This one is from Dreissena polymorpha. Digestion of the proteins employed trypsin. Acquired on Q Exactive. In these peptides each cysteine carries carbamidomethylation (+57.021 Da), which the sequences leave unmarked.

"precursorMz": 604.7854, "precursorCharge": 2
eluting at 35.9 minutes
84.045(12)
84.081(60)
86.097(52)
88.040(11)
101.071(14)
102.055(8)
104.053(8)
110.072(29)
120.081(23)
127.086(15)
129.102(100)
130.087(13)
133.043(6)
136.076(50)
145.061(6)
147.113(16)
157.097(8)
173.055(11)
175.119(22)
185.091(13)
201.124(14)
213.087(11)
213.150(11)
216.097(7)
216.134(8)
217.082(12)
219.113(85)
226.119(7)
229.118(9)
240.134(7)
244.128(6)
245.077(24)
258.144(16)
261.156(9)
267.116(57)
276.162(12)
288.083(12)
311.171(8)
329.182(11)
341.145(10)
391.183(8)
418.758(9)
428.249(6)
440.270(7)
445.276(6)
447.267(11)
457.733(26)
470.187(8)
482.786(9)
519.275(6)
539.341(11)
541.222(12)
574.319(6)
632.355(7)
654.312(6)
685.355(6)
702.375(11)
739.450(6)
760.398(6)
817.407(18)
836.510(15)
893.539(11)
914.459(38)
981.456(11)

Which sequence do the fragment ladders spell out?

The 2+ precursor at m/z 604.7854 corresponds to a neutral mass of 1207.556 Da.

y ladder, starting at 19.018 for water plus a proton, read from the C-terminus:
y1 147.113: +128.095 = K
y2 261.156: +114.043 = N
y4 445.276: +184.120 = a gap that fits A + L/I (order open)
y5 574.319: +129.043 = E
y6 702.375: +128.056 = Q
y7 817.407: +115.032 = D
y8 914.459: +97.052 = P
Between the last y ion and the whole peptide (MH+): 294.10 = a gap that fits F + M(+15.99), or M + Y (order open)

Reading, N- to C-terminus: (294.10 Da)PDQE(184.120 Da)NK (unresolved stretches are given as masses).

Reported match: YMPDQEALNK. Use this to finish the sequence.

YM weighs 294.104, for the gap of 294.10.
AL weighs 184.121, for the gap of 184.120.
The whole peptide comes to 1207.554 Da, against 1207.556 measured.

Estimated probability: 99%
Labelled peaks:
147.113  y1 +K
261.156  y2 +N
445.276  y4 +AL
574.319  y5 +E
702.375  y6 +Q
817.407  y7 +D
914.459  y8 +P
457.733  y8++
129.102  y1-H2O
130.087  y1-NH3
244.128  y2-NH3
428.249  y4-NH3
685.355  y6-NH3
267.116  a2
341.145  internal PDQ
470.187  internal PDQE
541.222  internal PDQEA
654.312  internal PDQEAL
84.045  imm E-H2O
84.081  imm K-NH3
86.097  imm L/I
88.040  imm D
101.071  imm Q
102.055  imm E
104.053  imm M
136.076  imm Y